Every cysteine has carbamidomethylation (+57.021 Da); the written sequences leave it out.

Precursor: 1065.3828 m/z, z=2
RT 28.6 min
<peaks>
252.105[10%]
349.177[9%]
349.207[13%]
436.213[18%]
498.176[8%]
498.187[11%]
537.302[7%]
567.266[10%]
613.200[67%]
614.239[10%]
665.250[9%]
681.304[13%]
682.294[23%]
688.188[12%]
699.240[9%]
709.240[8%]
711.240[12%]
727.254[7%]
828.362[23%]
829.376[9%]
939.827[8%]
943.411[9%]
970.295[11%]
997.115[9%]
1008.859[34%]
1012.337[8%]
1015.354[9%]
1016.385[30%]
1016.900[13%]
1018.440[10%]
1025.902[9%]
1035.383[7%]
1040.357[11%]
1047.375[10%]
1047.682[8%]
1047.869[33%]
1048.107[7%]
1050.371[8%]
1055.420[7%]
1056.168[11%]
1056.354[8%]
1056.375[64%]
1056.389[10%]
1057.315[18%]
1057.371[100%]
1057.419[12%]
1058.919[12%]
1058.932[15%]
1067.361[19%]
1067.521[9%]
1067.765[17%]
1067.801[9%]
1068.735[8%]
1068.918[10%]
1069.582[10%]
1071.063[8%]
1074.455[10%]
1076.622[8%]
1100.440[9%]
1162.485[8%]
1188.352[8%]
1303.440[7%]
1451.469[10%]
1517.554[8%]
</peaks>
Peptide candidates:
#1 GGHMDDGGY[Phospho]SMNFNMSSSR [0.90]
#2 GGHMDDGGYS[Phospho]MNFNMSSSR [0.05]
Localization is not certain.
Cleavages seen: 12 of 18
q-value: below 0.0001
Order taken from the database: G1-H3, M4-D5, S17-R19
Fragment ions, assuming the first:
252.105: b3
349.177: y3
436.213: y4
498.176: b5
567.266: y5
613.200: b6
681.304: y6
709.240: b8-H2O
727.254: b8
828.362: y7
939.827: y16++
970.295: b9
1016.385: parent-H3PO4++
1055.420: y9-H2O
1056.375: parent-H2O++
1057.315: b10
1188.352: b11
1517.554: y13

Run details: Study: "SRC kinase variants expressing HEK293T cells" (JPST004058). Material from Homo sapiens was analysed. Experimental condition: strain: HEK293T; material: cell lysate; extract: TiO2 phosphopeptide enrichment. Enzyme: trypsin.